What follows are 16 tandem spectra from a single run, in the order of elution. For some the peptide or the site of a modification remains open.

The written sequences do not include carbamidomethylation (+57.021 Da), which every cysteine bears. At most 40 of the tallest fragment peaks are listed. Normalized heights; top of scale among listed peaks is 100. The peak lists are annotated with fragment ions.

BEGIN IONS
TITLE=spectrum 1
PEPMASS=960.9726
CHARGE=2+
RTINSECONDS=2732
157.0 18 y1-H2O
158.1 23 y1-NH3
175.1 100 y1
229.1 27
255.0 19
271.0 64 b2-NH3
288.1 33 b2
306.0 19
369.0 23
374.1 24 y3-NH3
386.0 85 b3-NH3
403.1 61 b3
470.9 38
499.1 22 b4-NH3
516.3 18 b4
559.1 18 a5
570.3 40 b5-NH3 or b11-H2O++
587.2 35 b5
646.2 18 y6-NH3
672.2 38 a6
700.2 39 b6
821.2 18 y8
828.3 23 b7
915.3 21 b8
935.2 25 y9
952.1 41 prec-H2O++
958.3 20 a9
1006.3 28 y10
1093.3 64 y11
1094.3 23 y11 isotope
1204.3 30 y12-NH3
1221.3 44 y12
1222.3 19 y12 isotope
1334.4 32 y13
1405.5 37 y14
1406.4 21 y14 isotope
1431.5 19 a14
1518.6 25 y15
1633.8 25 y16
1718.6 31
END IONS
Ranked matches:
- MRDLALQSANGTNSASER (very strong, 99%)
Cleavages seen: 10 of 17
Protein: Flagellin A (flaA, P0C6C3)
Position in protein: 92-109
Observed mass: 1919.931 Da

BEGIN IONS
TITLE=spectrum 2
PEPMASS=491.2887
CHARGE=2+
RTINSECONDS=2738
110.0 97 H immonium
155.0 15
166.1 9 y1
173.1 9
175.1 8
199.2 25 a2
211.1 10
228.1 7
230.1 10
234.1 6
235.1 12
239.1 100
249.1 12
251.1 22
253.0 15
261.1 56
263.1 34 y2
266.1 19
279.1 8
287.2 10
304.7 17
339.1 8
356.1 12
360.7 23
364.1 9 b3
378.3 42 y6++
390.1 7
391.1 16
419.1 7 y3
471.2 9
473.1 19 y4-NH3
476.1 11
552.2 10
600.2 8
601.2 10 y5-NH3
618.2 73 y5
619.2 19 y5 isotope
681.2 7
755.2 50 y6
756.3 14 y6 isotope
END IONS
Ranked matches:
- IIHQARPF (moderate, 80%)
Observed mass: 980.563 Da

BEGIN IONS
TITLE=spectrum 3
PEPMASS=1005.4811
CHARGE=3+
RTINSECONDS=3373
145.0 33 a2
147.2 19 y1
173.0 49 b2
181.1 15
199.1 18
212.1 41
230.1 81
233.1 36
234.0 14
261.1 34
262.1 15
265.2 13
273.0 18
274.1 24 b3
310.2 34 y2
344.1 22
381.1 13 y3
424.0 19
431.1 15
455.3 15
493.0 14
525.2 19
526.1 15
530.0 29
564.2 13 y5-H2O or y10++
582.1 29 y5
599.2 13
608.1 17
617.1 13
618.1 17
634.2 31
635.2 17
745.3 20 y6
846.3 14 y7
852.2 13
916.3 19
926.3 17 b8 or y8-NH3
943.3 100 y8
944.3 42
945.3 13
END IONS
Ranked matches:
- TATKPYYTM[Oxidation]EDVNNDKAIPTYSNAYK (strong, 90%)
Cleavages seen: 9 of 25
Protein: Conserved structural protein (ORF84, F1D1A6)
Position in protein: 37-62
Observed mass: 3013.421 Da

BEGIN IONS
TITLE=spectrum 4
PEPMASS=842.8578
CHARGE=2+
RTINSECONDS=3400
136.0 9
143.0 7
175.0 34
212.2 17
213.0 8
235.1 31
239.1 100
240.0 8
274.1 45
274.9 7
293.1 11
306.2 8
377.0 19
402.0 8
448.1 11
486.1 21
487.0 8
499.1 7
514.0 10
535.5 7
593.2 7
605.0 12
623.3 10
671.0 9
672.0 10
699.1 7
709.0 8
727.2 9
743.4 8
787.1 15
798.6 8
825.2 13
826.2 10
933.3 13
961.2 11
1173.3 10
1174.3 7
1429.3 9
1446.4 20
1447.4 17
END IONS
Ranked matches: unidentified
Observed mass: 1683.701 Da

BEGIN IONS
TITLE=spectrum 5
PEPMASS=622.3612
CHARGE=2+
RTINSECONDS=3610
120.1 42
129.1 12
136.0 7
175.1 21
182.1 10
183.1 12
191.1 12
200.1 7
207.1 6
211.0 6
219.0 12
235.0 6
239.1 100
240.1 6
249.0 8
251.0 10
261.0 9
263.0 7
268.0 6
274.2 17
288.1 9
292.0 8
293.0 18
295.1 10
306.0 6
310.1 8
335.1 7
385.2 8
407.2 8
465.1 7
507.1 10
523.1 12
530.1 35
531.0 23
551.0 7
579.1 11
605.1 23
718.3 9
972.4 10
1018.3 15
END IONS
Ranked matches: none found
Observed mass: 1242.708 Da

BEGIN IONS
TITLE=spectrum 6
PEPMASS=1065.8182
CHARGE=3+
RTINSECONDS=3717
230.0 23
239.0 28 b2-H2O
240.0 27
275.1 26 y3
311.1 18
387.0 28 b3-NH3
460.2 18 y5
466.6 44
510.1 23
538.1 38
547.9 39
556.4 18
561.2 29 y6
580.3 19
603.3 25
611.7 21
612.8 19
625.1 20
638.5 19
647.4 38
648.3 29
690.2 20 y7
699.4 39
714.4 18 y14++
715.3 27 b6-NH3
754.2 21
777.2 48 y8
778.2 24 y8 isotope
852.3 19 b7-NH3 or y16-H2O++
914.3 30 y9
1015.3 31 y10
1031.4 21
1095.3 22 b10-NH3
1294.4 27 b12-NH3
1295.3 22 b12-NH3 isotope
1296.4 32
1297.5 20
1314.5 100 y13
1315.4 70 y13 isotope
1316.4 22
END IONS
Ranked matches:
- QQM[Oxidation]TNLHAGDQAYM[Oxidation]FLPSDTHSETGQGAK (strong, 90%)
Cleavages seen: 9 of 28
Protein: Uncharacterized protein ORF127 (ORF127, F1D1F0)
Position in protein: 292-320
Observed mass: 3194.433 Da

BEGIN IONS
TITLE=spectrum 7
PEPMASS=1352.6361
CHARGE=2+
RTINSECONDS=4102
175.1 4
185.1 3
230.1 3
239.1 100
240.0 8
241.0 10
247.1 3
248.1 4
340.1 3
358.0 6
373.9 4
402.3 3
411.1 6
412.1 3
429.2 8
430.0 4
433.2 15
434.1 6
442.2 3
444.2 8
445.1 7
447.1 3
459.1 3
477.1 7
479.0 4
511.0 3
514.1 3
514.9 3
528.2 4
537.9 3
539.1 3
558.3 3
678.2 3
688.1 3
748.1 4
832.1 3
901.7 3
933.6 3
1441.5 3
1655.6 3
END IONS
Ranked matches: unassigned
Observed mass: 2703.258 Da

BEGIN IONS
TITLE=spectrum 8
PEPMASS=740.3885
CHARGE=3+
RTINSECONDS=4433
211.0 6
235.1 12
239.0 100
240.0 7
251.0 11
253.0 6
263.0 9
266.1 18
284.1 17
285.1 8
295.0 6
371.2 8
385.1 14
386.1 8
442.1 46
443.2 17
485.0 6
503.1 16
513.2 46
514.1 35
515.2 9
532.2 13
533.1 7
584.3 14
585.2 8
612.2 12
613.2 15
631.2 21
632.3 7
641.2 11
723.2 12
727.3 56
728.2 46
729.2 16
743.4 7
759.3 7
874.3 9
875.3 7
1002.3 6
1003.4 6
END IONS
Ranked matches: no confident match
Observed mass: 2218.144 Da

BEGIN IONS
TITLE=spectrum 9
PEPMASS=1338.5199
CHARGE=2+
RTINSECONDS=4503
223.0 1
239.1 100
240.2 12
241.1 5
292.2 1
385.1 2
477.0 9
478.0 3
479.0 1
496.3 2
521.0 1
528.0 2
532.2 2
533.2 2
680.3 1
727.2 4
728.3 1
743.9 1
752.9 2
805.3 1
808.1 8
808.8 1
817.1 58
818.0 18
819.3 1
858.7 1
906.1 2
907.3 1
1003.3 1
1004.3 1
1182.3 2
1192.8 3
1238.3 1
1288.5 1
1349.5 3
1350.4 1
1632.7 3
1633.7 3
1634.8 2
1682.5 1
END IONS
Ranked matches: not identified
Observed mass: 2675.025 Da

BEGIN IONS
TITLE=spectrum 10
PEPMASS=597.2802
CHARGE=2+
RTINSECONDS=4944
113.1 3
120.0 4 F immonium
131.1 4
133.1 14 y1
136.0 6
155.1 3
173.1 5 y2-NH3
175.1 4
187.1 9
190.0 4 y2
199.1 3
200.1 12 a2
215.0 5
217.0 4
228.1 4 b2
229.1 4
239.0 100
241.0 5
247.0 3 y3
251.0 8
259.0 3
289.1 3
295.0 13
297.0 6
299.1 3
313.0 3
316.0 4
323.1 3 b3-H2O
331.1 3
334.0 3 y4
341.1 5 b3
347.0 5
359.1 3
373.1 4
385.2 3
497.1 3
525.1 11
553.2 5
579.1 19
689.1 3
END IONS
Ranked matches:
- NLLGFGEESGGN (strong, 90%)
Cleavages seen: 6 of 11
Protein: Uncharacterized protein ORF78 (ORF78, F1D1A0)
Position in protein: 193-204
Observed mass: 1192.546 Da

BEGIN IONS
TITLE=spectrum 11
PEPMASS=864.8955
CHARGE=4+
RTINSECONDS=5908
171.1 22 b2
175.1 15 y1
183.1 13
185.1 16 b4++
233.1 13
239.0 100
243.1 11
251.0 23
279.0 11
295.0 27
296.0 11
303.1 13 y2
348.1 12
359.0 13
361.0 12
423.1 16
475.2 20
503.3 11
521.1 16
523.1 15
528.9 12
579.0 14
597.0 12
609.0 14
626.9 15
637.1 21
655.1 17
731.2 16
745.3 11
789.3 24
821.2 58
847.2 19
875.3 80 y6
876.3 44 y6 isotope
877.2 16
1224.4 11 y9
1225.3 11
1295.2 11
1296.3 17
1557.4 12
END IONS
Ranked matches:
- VAVVCYGGTPYSPITSSCFDAAYDPWCEKR (strong, 90%)
Cleavages seen: 6 of 29
Protein: Uncharacterized protein ORF127 (ORF127, F1D1F0)
Position in protein: 217-246
Observed mass: 3455.553 Da

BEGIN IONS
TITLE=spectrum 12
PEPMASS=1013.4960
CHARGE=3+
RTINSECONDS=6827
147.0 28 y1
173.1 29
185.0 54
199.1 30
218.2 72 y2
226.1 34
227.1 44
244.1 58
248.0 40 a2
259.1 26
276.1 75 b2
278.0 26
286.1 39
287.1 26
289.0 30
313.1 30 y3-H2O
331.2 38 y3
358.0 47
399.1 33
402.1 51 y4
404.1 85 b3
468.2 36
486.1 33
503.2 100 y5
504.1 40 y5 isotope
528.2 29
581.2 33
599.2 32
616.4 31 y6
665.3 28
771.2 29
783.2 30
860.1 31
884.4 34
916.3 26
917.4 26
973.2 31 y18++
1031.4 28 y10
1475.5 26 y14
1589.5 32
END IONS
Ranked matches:
- DCQYTALLEDKILAEDEDGNEITALAK (very strong, 99%)
Cleavages seen: 11 of 26
Protein: Putative major head protein (ORF122, F1D1E5)
Position in protein: 131-157
Observed mass: 3037.466 Da

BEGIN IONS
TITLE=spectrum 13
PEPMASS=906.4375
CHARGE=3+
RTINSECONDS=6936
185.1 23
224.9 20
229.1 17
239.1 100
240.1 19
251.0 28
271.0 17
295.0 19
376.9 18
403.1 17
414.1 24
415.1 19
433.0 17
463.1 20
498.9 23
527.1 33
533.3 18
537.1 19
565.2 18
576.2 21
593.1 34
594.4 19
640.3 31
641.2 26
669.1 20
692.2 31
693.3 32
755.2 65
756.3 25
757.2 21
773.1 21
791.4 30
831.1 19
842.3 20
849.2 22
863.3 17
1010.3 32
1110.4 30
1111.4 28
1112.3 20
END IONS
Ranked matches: unassigned
Observed mass: 2716.291 Da

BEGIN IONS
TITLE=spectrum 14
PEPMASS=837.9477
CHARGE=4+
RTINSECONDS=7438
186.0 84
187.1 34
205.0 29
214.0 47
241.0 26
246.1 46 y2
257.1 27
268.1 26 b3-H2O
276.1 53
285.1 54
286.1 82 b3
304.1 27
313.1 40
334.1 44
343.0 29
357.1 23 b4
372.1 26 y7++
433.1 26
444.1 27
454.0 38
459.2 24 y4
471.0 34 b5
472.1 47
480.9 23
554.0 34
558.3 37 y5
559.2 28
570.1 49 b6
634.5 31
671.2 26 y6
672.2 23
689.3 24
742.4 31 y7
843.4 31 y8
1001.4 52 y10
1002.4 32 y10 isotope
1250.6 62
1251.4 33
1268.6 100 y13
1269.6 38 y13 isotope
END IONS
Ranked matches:
- ADVANVVGFIDDQQFGEFKPAVGTTALVNVVK (strong, 90%)
Cleavages seen: 12 of 31
Protein: Uncharacterized protein ORF123 (ORF123, F1D1E6)
Position in protein: 47-78
Observed mass: 3347.762 Da

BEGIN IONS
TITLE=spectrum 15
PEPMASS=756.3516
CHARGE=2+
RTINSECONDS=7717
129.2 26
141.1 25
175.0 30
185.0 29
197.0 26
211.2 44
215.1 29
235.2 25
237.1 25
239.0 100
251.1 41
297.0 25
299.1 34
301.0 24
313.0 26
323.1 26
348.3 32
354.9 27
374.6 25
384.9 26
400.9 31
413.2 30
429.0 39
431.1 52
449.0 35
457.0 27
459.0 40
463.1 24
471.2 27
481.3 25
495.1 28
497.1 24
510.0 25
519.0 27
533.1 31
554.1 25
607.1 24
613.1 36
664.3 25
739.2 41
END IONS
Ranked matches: not identified
Observed mass: 1510.689 Da

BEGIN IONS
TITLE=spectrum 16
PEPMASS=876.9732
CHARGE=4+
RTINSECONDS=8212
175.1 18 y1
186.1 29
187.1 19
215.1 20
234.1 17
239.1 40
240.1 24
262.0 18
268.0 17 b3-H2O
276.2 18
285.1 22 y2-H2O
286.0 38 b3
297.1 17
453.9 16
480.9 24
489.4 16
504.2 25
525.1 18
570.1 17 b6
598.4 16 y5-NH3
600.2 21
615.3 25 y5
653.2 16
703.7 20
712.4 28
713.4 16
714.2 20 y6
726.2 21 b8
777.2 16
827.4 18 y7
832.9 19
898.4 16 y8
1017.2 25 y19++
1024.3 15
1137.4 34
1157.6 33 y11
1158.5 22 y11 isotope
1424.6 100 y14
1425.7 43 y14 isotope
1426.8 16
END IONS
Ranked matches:
- ADVANVVGFIDDQQFGEFKPAVGTTALVNVVKR (strong, 90%)
Cleavages seen: 11 of 32
Protein: Uncharacterized protein ORF123 (ORF123, F1D1E6)
Position in protein: 47-79
Observed mass: 3503.864 Da

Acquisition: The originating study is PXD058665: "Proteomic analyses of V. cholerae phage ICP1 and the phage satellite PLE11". Organisms in this study: Vibrio cholerae O1 biovar El Tor str. N16961 and Vibrio phage ICP1_2006_E. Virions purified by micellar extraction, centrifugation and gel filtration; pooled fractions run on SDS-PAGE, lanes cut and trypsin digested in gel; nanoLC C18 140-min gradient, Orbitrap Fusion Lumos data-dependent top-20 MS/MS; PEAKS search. Sample conditions: strain: ICP1_2006_Dha_E deltaCRISPR deltacas2-3; material: purified ICP1 virions; genotype: PLE-negative host; treatment: infection with ICP1_2006_Dha_E deltaCRISPR deltacas2-3 at MOI 2.5. Peptides were generated by digestion with trypsin. Data were collected with HCD fragmentation on Orbitrap Fusion Lumos. Fragment masses are of low resolution, good to about 0.5 m/z.